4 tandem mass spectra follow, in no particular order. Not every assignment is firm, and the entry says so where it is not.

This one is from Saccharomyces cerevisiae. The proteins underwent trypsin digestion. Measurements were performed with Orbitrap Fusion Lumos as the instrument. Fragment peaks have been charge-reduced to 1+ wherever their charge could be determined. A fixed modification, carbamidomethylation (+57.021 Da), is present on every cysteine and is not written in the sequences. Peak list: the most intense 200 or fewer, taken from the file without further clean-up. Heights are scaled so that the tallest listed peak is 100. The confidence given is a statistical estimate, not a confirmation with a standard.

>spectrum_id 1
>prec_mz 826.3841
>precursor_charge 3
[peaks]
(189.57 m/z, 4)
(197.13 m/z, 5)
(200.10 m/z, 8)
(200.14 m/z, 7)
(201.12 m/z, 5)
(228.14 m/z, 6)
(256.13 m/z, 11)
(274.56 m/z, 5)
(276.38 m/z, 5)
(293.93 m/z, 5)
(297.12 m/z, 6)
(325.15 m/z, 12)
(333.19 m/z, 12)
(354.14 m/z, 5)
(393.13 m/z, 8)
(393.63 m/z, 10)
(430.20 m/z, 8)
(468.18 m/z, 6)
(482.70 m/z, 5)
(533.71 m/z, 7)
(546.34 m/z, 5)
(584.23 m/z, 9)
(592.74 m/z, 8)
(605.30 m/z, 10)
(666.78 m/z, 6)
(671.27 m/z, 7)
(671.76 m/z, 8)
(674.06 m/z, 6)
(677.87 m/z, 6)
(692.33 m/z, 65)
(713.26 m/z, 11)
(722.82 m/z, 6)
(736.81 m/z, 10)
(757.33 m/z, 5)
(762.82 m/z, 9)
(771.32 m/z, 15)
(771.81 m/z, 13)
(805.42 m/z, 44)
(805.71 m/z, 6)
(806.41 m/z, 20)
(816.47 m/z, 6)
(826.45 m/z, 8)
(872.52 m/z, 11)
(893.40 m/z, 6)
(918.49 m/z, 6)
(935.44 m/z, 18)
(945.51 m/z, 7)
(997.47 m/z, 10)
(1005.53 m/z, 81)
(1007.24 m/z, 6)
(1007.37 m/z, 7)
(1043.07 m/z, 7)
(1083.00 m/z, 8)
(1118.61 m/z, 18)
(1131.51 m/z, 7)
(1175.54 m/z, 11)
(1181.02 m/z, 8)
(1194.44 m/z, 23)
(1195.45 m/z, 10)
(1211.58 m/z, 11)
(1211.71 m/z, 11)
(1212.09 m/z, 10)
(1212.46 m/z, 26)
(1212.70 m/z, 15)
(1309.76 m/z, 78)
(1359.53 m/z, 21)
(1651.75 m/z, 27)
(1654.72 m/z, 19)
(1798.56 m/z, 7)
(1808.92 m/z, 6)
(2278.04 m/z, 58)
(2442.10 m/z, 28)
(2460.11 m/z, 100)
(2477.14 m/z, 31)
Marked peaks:
| m/z | ion |
|---|---|
| 333.19 | y3 +GTR |
| 605.30 | y6 +SAN |
| 692.33 | y7 +S |
| 805.42 | y8 +L |
| 918.49 | y9 +I |
| 1005.53 | y10 +S |
| 1118.61 | y11 +I |
| 2278.04 | y21 |
| 200.10 | b2 +QA |
| 1212.46 | b11 |
| 1359.53 | b12 +F |
| 430.20 | y4-NH3 |
| 297.12 | b3-NH3 |
| 354.14 | b4-NH3 |
| 468.18 | b5-NH3 |
| 1194.44 | b11-H2O |
| 1654.72 | b15-H2O |
| 2477.14 | precursor |
| 1195.45 | b11-H2O M+1 |
Best candidate: QANGNFDIANEFISILSSANGTR, carrying a calcium ion in place of two protons (+37.947 Da) at an undetermined site, 40%; else other, 60%

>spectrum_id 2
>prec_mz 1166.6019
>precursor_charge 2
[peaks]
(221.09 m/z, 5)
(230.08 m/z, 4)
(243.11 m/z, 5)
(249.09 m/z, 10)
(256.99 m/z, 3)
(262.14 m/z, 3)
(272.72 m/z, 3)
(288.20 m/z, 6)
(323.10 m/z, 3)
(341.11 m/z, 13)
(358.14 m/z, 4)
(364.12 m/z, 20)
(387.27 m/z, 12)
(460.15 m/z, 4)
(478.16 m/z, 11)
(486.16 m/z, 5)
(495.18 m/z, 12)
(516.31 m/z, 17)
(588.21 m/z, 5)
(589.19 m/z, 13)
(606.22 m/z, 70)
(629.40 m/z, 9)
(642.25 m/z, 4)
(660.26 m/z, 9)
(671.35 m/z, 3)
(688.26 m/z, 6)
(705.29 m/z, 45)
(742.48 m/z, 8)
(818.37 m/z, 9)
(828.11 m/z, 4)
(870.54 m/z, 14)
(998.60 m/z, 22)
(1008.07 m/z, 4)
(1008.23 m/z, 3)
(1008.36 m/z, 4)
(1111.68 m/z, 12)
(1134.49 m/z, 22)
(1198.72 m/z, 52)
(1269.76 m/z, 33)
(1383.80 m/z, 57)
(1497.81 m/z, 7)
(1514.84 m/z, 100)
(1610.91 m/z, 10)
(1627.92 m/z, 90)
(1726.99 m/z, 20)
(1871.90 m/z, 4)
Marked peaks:
| m/z | ion |
|---|---|
| 288.20 | y2 +LR |
| 387.27 | y3 +V |
| 516.31 | y4 +E |
| 629.40 | y5 +I |
| 742.48 | y6 +L |
| 870.54 | y7 +Q |
| 998.60 | y8 +Q |
| 1111.68 | y9 +L |
| 1198.72 | y10 +S |
| 1269.76 | y11 +A |
| 1383.80 | y12 +N |
| 1514.84 | y13 +M |
| 1627.92 | y14 +I |
| 1726.99 | y15 +V |
| 249.09 | b2 +[+27.9949]-GY |
| 364.12 | b3 +D |
| 478.16 | b4 +N |
| 606.22 | b5 +Q |
| 705.29 | b6 +V |
| 818.37 | b7 +I |
| 1134.49 | b10 +MNA |
| 1497.81 | y13-NH3 |
| 1610.91 | y14-NH3 |
| 460.15 | b4-H2O |
| 588.21 | b5-H2O |
| 589.19 | b5-NH3 |
| 688.26 | b6-NH3 |
| 221.09 | a2 |
| 230.08 | int(DN) |
| 243.11 | int(NQ) |
| 358.14 | int(DNQ) |
Best candidate: [+27.9949]-GYDNQVIMNASLQQLIEVLR, 70%; else other, 30%

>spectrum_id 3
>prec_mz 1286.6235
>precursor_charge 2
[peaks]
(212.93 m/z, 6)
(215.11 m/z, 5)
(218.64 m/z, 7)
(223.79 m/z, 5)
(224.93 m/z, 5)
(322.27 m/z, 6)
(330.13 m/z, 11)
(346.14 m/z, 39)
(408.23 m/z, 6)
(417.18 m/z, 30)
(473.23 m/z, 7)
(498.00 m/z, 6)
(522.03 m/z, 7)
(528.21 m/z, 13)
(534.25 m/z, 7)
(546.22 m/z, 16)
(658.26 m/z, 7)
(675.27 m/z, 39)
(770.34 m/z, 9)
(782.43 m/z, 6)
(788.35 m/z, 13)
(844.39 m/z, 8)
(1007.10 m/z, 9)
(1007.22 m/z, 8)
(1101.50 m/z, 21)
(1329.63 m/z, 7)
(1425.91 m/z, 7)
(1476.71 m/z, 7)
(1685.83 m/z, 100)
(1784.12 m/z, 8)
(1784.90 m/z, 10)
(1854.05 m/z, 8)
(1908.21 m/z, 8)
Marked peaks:
| m/z | ion |
|---|---|
| 473.23 | y4 |
| 844.39 | y8 |
| 1101.50 | y10 +AW |
| 1685.83 | y15 |
| 1784.90 | y16 +V |
| 346.14 | b3 +[+27.9949]-IGM[+15.9949] |
| 417.18 | b4 +A |
| 546.22 | b5 +E |
| 675.27 | b6 +E |
| 788.35 | b7 +I |
| 528.21 | b5-H2O |
| 770.34 | b7-H2O |
| 330.13 | int(AEE) |
Best candidate: [+27.9949]-IGM[+15.9949]AEEIVPLFQVAWNDAANPDK, 40%; else other, 60%

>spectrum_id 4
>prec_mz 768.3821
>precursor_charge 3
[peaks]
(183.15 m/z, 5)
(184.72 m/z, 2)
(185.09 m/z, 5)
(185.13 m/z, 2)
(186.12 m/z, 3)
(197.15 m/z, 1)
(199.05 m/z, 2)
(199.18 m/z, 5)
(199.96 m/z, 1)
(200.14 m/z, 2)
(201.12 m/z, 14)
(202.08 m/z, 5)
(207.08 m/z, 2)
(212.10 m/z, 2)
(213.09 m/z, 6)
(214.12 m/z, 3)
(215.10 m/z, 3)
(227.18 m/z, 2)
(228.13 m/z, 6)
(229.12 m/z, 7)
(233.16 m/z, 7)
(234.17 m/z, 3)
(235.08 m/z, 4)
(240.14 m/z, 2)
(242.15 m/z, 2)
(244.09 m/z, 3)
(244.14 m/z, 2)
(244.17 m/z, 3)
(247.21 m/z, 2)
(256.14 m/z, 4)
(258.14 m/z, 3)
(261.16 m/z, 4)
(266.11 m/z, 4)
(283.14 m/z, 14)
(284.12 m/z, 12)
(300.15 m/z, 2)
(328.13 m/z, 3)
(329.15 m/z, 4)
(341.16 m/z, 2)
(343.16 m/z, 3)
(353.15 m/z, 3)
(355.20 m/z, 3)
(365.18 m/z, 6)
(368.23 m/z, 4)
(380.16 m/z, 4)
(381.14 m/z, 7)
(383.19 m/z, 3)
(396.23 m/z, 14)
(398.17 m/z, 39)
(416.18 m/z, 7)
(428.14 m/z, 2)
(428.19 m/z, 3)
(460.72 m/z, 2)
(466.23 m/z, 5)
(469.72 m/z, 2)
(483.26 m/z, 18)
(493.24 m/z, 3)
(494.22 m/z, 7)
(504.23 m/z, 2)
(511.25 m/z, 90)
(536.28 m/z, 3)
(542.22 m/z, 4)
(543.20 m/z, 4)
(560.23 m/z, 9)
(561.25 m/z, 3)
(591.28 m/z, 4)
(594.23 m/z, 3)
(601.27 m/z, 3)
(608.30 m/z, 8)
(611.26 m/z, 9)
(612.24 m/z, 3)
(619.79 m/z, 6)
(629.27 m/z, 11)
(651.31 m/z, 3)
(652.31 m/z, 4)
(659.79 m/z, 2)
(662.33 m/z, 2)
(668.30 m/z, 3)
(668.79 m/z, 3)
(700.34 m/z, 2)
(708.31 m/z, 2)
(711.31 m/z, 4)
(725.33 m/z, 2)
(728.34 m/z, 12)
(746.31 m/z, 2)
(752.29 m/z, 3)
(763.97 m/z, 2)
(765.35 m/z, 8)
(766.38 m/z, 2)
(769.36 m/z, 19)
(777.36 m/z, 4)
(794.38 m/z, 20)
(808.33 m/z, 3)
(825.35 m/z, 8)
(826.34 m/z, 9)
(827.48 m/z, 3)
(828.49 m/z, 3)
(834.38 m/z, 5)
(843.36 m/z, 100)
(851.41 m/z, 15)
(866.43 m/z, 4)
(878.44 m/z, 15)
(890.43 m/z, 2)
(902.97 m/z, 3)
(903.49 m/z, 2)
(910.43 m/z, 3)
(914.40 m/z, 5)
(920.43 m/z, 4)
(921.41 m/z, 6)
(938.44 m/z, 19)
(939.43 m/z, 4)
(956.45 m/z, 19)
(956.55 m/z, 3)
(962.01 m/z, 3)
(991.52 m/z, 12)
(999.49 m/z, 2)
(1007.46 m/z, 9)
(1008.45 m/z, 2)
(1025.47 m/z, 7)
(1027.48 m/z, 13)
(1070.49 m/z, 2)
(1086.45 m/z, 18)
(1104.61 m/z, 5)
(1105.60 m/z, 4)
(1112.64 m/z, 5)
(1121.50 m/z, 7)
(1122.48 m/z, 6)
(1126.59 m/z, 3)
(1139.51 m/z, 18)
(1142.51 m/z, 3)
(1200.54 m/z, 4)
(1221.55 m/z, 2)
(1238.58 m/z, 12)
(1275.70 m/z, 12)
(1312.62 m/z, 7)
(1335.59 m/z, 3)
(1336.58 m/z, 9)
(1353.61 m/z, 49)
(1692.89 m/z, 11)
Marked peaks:
| m/z | ion |
|---|---|
| 536.28 | y4 |
| 651.31 | y5 +D |
| 765.35 | y6 +N |
| 878.44 | y7 +L |
| 991.52 | y8 +I |
| 1104.61 | y9 +L |
| 1692.89 | y14 |
| 235.08 | b2 +M[+15.9949]S |
| 708.31 | b6 |
| 1086.45 | b9 +INE[+21.9819] |
| 1312.62 | b11 +IL |
| 258.14 | y2-NH3 |
| 207.08 | a2 |
Best candidate: M[+15.9949]SFTQPINEILILNDNFQK plus a sodium ion in place of a proton (+21.982 Da), site not determined, 40%; else other, 60%